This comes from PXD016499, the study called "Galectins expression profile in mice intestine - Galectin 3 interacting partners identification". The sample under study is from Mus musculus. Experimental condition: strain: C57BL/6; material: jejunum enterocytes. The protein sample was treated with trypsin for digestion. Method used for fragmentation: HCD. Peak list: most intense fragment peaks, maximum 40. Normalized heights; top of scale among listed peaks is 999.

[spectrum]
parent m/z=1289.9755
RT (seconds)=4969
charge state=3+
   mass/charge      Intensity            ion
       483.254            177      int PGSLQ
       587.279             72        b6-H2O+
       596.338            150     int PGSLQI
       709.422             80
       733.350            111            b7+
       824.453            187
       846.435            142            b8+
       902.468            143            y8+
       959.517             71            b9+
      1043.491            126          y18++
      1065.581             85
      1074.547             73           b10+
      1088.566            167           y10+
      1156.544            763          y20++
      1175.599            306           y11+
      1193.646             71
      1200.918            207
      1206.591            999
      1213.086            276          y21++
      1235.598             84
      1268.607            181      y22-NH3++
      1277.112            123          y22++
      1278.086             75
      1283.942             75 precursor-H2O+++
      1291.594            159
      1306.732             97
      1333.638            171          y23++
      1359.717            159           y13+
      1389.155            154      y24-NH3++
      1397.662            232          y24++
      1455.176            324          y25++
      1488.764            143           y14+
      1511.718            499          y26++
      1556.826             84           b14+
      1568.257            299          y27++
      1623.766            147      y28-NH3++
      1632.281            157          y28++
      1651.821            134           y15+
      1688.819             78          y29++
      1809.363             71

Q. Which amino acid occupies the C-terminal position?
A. It is arginine (R).

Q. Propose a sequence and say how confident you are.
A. {"YSPGSLQILDQLQLPEHC[Carbamidomethyl]HYEALSSVQQASEAIR": "99%"}